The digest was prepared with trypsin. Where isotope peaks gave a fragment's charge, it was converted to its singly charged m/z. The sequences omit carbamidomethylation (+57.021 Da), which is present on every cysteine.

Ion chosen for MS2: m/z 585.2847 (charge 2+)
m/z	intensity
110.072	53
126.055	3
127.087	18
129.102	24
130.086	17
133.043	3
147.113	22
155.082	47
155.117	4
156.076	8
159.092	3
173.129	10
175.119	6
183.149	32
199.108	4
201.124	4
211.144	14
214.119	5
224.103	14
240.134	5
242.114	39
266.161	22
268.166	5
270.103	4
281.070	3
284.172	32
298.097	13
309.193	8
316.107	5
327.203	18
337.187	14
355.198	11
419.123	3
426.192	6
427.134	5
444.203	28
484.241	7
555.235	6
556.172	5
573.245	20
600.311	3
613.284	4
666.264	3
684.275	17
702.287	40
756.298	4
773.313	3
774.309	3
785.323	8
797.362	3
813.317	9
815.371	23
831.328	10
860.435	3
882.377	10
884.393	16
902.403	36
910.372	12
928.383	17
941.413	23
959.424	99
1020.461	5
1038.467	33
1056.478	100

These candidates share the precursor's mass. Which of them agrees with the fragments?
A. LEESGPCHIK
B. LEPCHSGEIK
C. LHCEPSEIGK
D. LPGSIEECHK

Candidate D: LPGSIEECHK.

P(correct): 0.99
Matched peaks: 147.113 = y1 | 284.172 = y2 | 444.203 = y3 | 573.245 = y4 | 702.287 = y5 | 815.371 = y6 | 902.403 = y7 | 959.424 = y8 | 1056.478 = y9 | 211.144 = b2 | 268.166 = b3 | 355.198 = b4 | 129.102 = y1-H2O | 130.086 = y1-NH3 | 266.161 = y2-H2O | 426.192 = y3-H2O | 555.235 = y4-H2O | 684.275 = y5-H2O | 797.362 = y6-H2O | 884.393 = y7-H2O | 941.413 = y8-H2O | 1038.467 = y9-H2O | 337.187 = b4-H2O | 183.149 = a2 | 327.203 = a4 | 127.087 = internal-PG-CO | 155.082 = internal-PG | 173.129 = internal-SI-CO | 201.124 = internal-SI | 224.103 = internal-PGS-H2O | 242.114 = internal-PGS | 270.103 = internal-CH-CO | 298.097 = internal-CH | 419.123 = internal-EEC | 484.241 = internal-PGSIE | 613.284 = internal-PGSIEE | 110.072 = H immonium | 133.043 = C(cam) immonium